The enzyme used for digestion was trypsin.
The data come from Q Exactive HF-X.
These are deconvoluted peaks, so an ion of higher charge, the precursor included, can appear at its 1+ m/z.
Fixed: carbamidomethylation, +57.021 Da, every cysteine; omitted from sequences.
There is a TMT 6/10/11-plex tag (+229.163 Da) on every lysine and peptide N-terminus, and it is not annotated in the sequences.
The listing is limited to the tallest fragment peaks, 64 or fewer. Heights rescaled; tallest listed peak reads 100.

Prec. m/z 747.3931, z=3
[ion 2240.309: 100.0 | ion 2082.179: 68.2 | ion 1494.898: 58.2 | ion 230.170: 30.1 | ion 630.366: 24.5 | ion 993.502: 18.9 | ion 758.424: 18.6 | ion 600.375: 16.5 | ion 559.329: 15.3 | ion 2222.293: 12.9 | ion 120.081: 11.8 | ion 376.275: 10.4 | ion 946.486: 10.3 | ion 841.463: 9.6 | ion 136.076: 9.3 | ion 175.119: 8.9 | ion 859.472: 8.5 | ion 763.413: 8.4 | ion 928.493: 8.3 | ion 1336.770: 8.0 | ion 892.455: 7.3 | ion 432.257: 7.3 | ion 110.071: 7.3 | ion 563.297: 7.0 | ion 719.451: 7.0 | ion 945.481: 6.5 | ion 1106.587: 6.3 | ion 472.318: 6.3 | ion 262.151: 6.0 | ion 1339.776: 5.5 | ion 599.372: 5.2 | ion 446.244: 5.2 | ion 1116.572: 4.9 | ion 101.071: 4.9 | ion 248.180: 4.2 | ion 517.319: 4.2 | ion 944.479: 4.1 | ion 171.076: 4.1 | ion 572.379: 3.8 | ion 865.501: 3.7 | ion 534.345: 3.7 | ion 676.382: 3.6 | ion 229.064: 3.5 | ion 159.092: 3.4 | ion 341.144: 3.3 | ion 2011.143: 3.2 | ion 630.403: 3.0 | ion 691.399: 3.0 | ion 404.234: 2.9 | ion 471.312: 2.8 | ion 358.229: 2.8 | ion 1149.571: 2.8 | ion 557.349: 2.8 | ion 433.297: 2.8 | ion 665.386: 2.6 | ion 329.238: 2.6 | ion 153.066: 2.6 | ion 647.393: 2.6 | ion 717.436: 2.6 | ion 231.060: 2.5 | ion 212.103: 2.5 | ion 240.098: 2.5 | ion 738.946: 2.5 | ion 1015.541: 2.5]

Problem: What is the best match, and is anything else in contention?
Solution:
* ESLAQTSSTITESLMGISR | confident, 99%

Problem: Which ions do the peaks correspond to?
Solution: {"whole tag": 230.17, "b4": 630.37, "y9": 993.50, "b5": 758.42, "b3": 559.33, "b6-H2O": 841.46, "y1": 175.12, "b6": 859.47, "y7": 763.41, "b7-H2O": 928.49, "y8": 892.46, "y4": 432.26, "y5": 563.30, "y10": 1106.59, "y2": 262.15, "b2": 446.24, "b9-H2O": 1116.57, "imm(Q)": 101.07, "y6": 676.38}

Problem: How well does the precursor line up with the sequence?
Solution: The calculated value is m/z 747.3929, and the resulting error is +0.3 ppm.

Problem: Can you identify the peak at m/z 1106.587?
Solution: m/z 1106.587 is identified as y10, representing the last 10 residues (ITESLMGISR), charge 1+.

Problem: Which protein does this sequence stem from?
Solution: Vesicle transport protein SEC20 (BNIP1, Q12981), residues 129 to 147.

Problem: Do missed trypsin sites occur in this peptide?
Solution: No.